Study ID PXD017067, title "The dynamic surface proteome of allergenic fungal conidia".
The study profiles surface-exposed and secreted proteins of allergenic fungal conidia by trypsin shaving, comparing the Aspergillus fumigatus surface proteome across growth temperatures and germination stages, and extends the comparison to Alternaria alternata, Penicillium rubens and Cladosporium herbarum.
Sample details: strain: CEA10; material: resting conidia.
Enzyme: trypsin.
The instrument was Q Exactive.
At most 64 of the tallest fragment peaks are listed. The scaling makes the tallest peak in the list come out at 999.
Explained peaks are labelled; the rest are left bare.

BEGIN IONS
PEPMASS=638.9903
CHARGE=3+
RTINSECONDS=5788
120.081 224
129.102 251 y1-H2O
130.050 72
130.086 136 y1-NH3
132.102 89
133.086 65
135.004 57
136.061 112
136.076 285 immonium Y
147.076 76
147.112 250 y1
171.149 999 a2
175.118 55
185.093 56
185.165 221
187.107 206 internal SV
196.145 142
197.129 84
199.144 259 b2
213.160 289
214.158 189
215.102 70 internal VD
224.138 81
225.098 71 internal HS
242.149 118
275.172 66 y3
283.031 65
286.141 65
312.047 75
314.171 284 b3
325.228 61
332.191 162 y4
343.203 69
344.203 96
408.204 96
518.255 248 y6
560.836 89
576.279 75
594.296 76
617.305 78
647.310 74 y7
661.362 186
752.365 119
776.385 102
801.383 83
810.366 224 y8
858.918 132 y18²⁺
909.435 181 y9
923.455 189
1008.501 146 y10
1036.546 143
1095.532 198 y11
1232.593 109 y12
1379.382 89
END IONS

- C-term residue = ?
  Lysine [K].

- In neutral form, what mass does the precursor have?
  Result 1913.949 Da; calc: (m/z − 1.00728) × 3.

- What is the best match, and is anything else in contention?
  VVDVGGGVHSVVYEGEGGAK
Est. probability: 99%

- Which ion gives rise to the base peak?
  Peak at m/z 171.149, assigned a2: the first 2 residues (VV), charge 1+, minus CO.

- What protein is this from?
  6-phosphogluconolactonase (AFUA_2G05240, Q4WHI9, Aspergillus fumigatus), residues 99 to 118.

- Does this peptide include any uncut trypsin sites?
  No.

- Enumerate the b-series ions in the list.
  b2 and b3.